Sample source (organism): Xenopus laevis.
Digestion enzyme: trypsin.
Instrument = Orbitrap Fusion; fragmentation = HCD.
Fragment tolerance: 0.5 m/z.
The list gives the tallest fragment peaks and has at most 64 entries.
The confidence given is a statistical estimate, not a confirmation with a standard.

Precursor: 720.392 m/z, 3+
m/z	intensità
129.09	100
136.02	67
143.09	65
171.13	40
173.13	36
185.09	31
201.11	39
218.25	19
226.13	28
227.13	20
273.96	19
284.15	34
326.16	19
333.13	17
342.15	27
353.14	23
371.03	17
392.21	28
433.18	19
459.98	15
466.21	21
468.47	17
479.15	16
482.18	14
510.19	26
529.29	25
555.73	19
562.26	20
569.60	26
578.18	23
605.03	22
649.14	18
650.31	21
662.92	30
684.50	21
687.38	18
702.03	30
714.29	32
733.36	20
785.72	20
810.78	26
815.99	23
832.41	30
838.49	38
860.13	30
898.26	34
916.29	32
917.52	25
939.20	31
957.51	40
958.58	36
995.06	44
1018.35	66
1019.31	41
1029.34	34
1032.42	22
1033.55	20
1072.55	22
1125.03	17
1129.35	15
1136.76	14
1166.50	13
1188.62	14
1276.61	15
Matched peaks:
129.09: y1-H2O
143.09: a2
995.06: y18++
957.51: y9
171.13: b2
838.49: y15++
284.15: b3
702.03: y13++
392.21: y4
353.14: b4-H2O
1072.55: y10
650.31: b12++
466.21: b5-H2O
218.25: y2
468.47: y13+++
Possible sequences: {"GILSISWSKDDPELLLSSAK": "very high, 99%"}
Mods: none
Elemental formula: C97H159N23O32
Theoretical neutral mass: 2158.1522 Da
Neutral mass: 2158.154 Da